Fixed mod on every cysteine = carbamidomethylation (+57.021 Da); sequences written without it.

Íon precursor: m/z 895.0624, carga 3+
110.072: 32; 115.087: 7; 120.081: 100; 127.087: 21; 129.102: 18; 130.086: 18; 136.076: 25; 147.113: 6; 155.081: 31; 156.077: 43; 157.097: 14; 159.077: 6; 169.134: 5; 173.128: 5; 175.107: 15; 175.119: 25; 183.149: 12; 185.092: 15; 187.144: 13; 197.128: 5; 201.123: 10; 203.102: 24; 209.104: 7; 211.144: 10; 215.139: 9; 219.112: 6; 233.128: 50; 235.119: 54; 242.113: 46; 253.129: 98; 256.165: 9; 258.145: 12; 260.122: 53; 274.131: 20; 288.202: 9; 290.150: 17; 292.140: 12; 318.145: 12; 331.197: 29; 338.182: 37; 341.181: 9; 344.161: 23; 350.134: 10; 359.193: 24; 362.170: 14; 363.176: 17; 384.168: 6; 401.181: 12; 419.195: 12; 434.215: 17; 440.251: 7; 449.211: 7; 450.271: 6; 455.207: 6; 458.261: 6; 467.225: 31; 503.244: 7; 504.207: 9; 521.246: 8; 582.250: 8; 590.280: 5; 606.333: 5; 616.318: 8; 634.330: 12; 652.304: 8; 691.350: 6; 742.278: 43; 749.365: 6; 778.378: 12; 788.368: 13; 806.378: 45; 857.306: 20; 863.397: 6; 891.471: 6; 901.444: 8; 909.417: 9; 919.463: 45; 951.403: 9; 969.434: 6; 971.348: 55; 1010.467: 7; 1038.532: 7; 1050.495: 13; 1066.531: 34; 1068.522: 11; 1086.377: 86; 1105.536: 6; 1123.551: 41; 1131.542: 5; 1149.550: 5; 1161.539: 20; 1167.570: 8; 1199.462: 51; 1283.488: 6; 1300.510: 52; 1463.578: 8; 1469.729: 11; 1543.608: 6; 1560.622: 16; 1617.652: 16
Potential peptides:
- GPHAASLGDLFGPYTLDNDCDEYR (confidence 99%)
Modifications: only the fixed ones
Chemical formula: C116H167N31O41S
Theoretical neutral mass: 2682.1656 Da
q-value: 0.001
Neutral mass: 2682.165 Da
Fragment ions: 110.07 is Imm-H | 120.08 is Imm-F | 127.09 is a2+ | 136.08 is Imm-Y | 155.08 is b2+ | 159.08 is internal AS | 173.13 is internal SL-CO | 175.12 is y1+ | 187.14 is internal TL-CO | 197.13 is internal TL-H2O | 201.12 is internal SL | 209.10 is internal HA | 215.14 is internal TL | 235.12 is internal PH | 258.15 is internal SLG | 274.13 is b3-H2O+ | 292.14 is b3+ | 318.15 is internal GPY | 338.18 is y2+ | 344.16 is internal PYT-H2O | 362.17 is internal PYT | 363.18 is b4+ | 419.20 is internal GPYT | 434.22 is b5+ | 449.21 is y3-H2O+ | 467.23 is y3+ | 521.25 is b6+ | 582.25 is y4+ | 590.28 is internal PYTLD | 606.33 is a7+ | 616.32 is b7-H2O+ | 634.33 is b7+ | 691.35 is b8+ | 742.28 is y5+ | 778.38 is a9+ | 788.37 is b9-H2O+ | 806.38 is b9+ | 857.31 is y6+ | 891.47 is a10+ | 901.44 is b10-H2O+ | 919.46 is b10+ | 971.35 is y7+ | 1038.53 is a11+ | 1066.53 is b11+ | 1086.38 is y8+ | 1105.54 is b12-H2O+ | 1123.55 is b12+ | 1199.46 is y9+ | 1283.49 is y10-NH3+ | 1300.51 is y10+ | 1463.58 is y11+ | 1543.61 is y12-NH3+ | 1560.62 is y12+ | 1617.65 is y13+

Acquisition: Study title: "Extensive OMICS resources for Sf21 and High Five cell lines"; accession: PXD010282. Organisms in this study: Spodoptera frugiperda and Trichoplusia ni. Sample details: strain: Sf21; material: cells; extract: tryptic peptides, high pH reversed-phase prefractionated; method: MaxQuant Andromeda peak list, HCD FTMS. Proteolytic enzyme: trypsin. Charge deconvolution was applied to those fragments whose charge was readable.